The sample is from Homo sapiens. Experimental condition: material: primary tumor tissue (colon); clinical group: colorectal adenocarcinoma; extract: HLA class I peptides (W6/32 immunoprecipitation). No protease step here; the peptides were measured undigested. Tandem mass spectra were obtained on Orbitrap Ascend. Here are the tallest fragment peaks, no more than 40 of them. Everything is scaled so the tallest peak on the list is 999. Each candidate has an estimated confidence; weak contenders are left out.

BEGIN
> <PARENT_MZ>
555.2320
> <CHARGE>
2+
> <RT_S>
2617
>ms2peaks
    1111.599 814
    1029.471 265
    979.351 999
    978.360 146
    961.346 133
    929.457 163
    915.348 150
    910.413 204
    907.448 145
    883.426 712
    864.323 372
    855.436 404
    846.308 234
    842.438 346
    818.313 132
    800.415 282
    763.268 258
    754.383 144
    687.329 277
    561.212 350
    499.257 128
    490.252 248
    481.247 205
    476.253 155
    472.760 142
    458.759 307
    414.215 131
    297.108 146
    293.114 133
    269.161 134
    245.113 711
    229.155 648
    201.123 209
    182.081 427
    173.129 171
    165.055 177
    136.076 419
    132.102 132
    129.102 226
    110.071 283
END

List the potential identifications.
HEFM(+15.99)SDTNL, 0.99

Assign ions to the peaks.
- y1, 132.10
- b4, 561.21
- b6, 763.27
- b7, 864.32
- b8, 978.36
- b7-H2O, 846.31
- Imm-H, 110.07